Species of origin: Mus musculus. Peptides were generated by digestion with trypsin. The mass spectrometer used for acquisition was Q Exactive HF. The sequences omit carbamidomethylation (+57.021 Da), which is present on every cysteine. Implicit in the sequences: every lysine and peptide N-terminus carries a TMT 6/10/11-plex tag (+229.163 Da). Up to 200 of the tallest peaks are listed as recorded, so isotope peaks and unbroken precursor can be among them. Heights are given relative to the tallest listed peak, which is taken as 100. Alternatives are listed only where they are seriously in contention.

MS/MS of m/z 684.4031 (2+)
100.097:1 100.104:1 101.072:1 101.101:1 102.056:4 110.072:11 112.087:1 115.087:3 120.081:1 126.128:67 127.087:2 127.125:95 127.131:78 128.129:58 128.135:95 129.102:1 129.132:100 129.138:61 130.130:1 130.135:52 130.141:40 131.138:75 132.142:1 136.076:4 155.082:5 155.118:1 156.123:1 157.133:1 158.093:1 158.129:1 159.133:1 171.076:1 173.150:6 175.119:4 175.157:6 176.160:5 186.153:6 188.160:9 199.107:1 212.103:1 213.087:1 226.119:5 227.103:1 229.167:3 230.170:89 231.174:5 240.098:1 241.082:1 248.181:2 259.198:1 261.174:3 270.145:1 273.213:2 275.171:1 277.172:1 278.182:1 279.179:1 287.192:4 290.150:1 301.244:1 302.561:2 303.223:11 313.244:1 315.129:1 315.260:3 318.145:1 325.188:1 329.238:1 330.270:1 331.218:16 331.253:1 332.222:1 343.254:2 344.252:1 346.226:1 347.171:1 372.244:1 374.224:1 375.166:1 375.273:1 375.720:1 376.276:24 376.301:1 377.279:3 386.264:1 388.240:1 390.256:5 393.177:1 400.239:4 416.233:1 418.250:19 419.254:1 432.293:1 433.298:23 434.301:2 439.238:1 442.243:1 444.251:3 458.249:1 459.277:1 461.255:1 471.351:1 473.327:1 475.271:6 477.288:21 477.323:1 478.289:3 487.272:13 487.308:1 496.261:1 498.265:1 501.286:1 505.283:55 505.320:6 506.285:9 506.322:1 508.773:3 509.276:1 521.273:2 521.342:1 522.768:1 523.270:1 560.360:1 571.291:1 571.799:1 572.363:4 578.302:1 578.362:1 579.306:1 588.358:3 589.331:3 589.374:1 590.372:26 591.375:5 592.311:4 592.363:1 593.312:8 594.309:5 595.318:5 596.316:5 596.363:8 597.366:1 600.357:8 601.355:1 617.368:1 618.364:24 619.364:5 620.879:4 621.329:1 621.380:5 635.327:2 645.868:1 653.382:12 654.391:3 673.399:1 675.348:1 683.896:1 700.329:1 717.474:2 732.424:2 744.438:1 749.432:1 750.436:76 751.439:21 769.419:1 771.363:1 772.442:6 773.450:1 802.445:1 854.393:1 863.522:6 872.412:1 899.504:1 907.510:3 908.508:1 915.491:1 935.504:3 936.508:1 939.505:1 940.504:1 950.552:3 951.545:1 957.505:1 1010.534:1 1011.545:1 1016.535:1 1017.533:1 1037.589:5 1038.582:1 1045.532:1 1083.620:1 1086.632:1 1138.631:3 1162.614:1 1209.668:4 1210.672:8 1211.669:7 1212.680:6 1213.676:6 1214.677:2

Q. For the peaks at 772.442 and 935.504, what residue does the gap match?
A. The residue mass of tyrosine (Y) is 163.063, which matches the gap of 163.062.

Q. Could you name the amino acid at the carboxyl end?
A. Lysine, symbol K.

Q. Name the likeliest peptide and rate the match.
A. {"TSSLPGYGK": "firm"}

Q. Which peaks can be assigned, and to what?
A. 126.128 is reporter, 127.087 is PG-CO internal, 127.125 is reporter, 127.131 is reporter, 128.129 is reporter, 128.135 is reporter, 129.132 is reporter, 129.138 is reporter, 130.130 is reporter, 130.135 is reporter, 130.141 is reporter, 131.138 is reporter, 132.142 is reporter 13C, 136.076 is Imm-Y, 155.082 is PG internal, 230.170 is intact tag, 231.174 is intact tag 13C, 303.223 is a1, 318.145 is PGY internal, 331.218 is b1, 332.222 is b1 13C, 375.166 is PGYG internal, 375.720 is y5++, 376.276 is y1, 377.279 is y1 13C, 390.256 is a2, 400.239 is b2-H2O, 418.250 is b2, 419.254 is b2 13C, 433.298 is y2, 434.301 is y2 13C, 477.288 is a3, 478.289 is a3 13C, 487.272 is b3-H2O, 505.283 is b3, 506.285 is b3 13C, 590.372 is a4, 591.375 is a4 13C, 596.363 is y3, 597.366 is y3 13C, 600.357 is b4-H2O, 601.355 is b4-H2O 13C, 618.364 is b4, 619.364 is b4 13C, 653.382 is y4, 654.391 is y4 13C, 750.436 is y5, 751.439 is y5 13C, 772.442 is b6, 773.450 is b6 13C, 863.522 is y6, 907.510 is a7, 908.508 is a7 13C, 935.504 is b7, 936.508 is b7 13C, 950.552 is y7, 1037.589 is y8

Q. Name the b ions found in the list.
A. b1, b2, b3, b4, b6 and b7.

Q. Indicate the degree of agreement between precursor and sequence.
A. Calculation gives m/z 684.4004, hence an error of +4.0 ppm.

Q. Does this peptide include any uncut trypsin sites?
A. Missed cleavages: none.

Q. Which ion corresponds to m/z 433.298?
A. That's y2 at m/z 433.298, in other words the last 2 residues (GK), charge 1+.